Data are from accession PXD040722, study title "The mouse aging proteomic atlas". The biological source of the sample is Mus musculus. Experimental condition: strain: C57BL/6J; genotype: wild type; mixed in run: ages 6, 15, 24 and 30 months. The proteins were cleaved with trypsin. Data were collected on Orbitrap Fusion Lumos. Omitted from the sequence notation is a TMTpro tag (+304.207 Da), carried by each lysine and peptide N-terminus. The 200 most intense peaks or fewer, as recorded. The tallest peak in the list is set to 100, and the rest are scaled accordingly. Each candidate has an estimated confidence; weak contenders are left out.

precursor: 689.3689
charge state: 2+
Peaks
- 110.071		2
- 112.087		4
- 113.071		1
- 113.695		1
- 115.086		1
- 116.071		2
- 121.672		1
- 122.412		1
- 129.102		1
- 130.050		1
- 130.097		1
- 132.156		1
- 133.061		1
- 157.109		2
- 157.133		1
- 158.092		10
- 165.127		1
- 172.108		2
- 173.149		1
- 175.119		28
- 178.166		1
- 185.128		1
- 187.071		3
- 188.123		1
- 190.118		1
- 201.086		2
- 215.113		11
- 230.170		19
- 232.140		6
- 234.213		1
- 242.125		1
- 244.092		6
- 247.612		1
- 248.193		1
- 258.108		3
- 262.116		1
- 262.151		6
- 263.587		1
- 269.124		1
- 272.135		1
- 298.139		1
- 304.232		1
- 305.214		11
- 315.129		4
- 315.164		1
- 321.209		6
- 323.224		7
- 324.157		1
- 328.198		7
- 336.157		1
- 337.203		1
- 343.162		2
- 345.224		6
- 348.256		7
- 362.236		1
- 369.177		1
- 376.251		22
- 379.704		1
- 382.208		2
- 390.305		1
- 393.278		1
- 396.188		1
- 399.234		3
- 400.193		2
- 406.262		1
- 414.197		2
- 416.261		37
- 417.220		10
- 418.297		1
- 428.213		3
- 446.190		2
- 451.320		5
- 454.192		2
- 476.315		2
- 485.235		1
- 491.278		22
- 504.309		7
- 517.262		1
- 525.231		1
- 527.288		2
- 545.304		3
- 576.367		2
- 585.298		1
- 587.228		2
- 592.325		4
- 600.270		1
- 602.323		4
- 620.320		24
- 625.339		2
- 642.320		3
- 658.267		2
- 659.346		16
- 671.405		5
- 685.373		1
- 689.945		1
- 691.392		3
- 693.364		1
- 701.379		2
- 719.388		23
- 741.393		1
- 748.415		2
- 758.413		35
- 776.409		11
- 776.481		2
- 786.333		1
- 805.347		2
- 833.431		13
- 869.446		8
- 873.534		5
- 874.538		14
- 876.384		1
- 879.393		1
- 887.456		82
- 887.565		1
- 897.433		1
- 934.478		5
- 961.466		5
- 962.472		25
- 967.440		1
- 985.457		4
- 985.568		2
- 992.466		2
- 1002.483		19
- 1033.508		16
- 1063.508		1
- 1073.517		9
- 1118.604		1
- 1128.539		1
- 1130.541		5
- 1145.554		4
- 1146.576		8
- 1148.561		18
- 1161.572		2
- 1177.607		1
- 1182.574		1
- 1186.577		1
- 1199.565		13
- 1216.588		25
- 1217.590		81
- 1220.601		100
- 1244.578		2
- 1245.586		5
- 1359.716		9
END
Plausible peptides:
* ADEVGGEALGR: 99%
Bond coverage: 10 of 10
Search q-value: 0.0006
Measured neutral mass: 1376.723 Da
Residues the ladder does not order: none
Ions assigned:
112.087  imm. R-NH3
157.109  y1-H2O
157.133  internal-AL-CO
158.092  y1-NH3
175.119  y1
185.128  internal-AL
187.071  internal-GE
201.086  internal-EA
215.113  y2-NH3
232.140  y2
244.092  internal-GGE
258.108  internal-GEA
305.214  cleaved tag
315.129  internal-GGEA
328.198  y3-NH3
343.162  internal-EVGG
345.224  y3
348.256  a1
376.251  b1
399.234  y4-NH3
416.261  y4
491.278  b2
527.288  y5-H2O
545.304  y5
585.298  y6-NH3
592.325  a3
602.323  y6
620.320  b3
642.320  y7-NH3
659.346  y7
691.392  a4
701.379  b4-H2O
719.388  b4
741.393  y8-NH3
748.415  a5
758.413  y8
776.409  b5
833.431  b6
869.446  y9-H2O
887.456  y9
934.478  a7
962.472  b7
985.457  y10-NH3
1002.483  y10
1033.508  b8